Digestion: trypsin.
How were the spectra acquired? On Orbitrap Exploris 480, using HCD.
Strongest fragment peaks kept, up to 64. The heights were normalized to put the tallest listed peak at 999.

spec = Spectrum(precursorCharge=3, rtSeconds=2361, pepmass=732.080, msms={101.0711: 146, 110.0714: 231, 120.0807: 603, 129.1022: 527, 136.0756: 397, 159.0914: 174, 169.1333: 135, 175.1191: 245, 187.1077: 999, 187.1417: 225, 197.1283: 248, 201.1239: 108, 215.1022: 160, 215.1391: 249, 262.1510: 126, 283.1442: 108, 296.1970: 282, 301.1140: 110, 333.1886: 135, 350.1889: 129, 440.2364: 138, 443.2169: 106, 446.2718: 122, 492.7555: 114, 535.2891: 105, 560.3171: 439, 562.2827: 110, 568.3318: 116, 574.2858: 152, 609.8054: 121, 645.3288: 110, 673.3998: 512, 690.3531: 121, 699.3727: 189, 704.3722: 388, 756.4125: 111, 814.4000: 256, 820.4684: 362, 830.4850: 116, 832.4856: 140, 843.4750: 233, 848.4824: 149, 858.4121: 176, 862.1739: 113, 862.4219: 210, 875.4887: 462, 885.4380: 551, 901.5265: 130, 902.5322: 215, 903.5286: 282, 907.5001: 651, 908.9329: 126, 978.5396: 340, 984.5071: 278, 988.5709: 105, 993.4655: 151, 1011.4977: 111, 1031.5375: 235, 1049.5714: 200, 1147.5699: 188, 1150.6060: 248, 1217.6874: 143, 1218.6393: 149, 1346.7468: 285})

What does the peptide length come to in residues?
It has 21 residues.

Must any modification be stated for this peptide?
No, none to report.

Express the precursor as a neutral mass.
With 1.00728 as the proton mass, (m/z − 1.00728) × 3 = 2193.218 Da.

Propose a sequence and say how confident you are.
{"LTVFASKTPVTAASFLNLASR": "firm"}

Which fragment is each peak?
907.5001: y8, 120.0807: imm F, 673.3998: y6, 560.3171: y5, 820.4684: y7, 978.5396: y9, 1346.7468: y13, 296.1970: b3-H2O, 215.1391: b2, 197.1283: b2-H2O, 175.1191: y1, 187.1417: a2, 1049.5714: y10, 848.4824: b8, 333.1886: y3, 262.1510: y2, 446.2718: y4, 830.4850: b8-H2O
Apparently also in the isolation window: DVDNALHEVIQTWGHKTPEEAAAYVADMKQHR (5+), giving 215.1022: b2, 440.2364: y3, 568.3318: y4, 699.3727: y5, 814.4000: y6, 885.4380: y7, 984.5071: y8, 993.4655: b9, 1147.5699: y9